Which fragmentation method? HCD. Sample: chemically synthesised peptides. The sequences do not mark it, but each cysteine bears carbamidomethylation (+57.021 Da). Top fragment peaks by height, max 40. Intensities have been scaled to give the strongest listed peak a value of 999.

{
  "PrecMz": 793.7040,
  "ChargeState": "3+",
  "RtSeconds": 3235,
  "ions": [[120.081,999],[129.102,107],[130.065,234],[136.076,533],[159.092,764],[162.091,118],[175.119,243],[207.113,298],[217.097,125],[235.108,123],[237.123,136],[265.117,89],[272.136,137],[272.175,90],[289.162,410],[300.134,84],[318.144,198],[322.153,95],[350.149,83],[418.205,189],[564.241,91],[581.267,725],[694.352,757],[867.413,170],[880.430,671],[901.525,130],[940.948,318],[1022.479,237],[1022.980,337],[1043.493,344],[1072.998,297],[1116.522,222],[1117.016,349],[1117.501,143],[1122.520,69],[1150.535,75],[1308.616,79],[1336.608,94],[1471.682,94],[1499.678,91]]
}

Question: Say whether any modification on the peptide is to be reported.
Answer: No, nothing to report.

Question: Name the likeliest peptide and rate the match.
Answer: FSTYFFRNSWYWLYENR (99%)

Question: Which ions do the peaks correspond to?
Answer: F immonium at 120.081, Y immonium at 136.076, W immonium at 159.092, y1 at 175.119, a2 at 207.113, b2-H2O at 217.097, b2 at 235.108, TY-CO internal at 237.123, TY internal at 265.117, y2-NH3 at 272.136, y2 at 289.162, b3-H2O at 318.144, WY-CO internal at 322.153, WY internal at 350.149, y3 at 418.205, y4-NH3 at 564.241, y4 at 581.267, y5 at 694.352, y12 2+ at 867.413, y6 at 880.430, y13 2+ at 940.948, y14 2+ at 1022.479, y14 2+ iso1 at 1022.980, y7 at 1043.493, y15 2+ at 1072.998, y16 2+ at 1116.522, y16 2+ iso1 at 1117.016, b9 at 1150.535, a10 at 1308.616, b10 at 1336.608, a11 at 1471.682, b11 at 1499.678

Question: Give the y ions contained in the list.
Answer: y1, y2, y3, y4, y5, y6, y7, y12, y13, y14, y15 and y16.

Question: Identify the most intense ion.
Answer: The ion at m/z 120.081 is F immonium, corresponding to the immonium ion of phenylalanine.

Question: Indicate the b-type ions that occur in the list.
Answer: b2, b9, b10 and b11.

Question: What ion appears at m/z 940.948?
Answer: You are looking at y13 2+ at m/z 940.948, which corresponds to the last 13 residues (FFRNSWYWLYENR), charge 2+.